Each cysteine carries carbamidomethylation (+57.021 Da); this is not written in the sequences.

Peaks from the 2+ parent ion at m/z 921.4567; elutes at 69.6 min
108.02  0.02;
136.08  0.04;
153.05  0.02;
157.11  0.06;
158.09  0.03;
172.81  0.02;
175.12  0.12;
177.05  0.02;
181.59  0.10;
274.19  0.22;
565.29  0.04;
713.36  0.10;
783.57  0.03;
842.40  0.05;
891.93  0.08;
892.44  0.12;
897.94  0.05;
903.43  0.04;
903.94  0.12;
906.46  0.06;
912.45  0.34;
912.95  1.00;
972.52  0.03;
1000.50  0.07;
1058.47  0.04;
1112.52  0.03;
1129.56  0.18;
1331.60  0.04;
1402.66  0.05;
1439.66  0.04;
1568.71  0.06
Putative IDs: {"RPSVASSVSEEYFEVR": 0.99}
Monoisotopic mass: 1840.8955 Da | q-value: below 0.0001 | From protein: Protein FAM83G (FAM83G, A6ND36)
Peaks accounted for: {"imm. Y": 136.08, "y1-H2O": 157.11, "y1-NH3": 158.09, "y1": 175.12, "y2": 274.19, "b11^2+": 565.29, "y5": 713.36, "y6": 842.40, "prec-H2O^2+": 912.45, "prec-NH3^2+": 912.95, "a10": 972.52, "b10": 1000.50, "y8": 1058.47, "b11-NH3": 1112.52, "b11": 1129.56, "y11": 1331.60, "y12": 1402.66, "b13": 1439.66, "b14": 1568.71}

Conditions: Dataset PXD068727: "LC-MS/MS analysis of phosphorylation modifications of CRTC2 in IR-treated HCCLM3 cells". The material is from Homo sapiens. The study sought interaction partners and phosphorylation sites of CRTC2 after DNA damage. Recorded for this sample: strain: HCCLM3; material: cells; treatment: ionizing irradiation; extract: CRTC2 pull-down, tryptic digest. The protein sample was treated with trypsin for digestion. Recorded with HCD fragmentation (instrument: Orbitrap Eclipse).